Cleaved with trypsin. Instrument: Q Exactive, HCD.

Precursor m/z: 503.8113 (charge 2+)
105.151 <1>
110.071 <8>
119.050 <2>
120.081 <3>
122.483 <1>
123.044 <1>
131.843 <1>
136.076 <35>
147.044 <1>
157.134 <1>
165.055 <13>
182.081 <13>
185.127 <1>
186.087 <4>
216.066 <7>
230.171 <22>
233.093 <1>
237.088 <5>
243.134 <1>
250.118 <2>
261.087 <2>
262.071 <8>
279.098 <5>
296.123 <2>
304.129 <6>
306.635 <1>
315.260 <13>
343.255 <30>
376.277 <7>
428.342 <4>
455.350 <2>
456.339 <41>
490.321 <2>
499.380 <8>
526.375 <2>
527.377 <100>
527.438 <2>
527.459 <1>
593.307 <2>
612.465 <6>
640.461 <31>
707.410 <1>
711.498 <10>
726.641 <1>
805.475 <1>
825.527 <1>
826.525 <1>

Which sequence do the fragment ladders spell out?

The precursor at m/z 503.8113, charge 2+, has a neutral mass of 1005.608 Da.

Stepping through the b ions from the N-terminus, beginning from a proton (1.007):
b1 343.255: +342.248 = L/I with the terminal +229.16
b2 456.339: +113.084 = L/I
b3 527.377: +71.038 = A
b4 640.461: +113.084 = L/I
b5 711.498: +71.037 = A
Difference between MH+ less water and the last b ion: 277.11 = possibly N + Y (order not shown)

That gives [TMT6plex]-LLALA(277.11 Da); these steps do not settle the rest. Leu and Ile weigh the same, so both are written L.

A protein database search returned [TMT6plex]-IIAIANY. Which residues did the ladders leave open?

NY accounts for the 277.11 gap (calc. 277.106).
The peptide's calculated mass is 1005.606 Da.

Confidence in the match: near certain, 99%
Matched peaks: 182.081 y1; 296.123 y2; 343.255 b1; 456.339 b2; 527.377 b3; 640.461 b4; 711.498 b5; 279.098 y2-NH3; 315.260 a1; 428.342 a2; 499.380 a3; 612.465 a4; 157.134 int IA-CO; 185.127 int IA; 186.087 int AN; 136.076 Imm-Y; 230.171 cleaved tag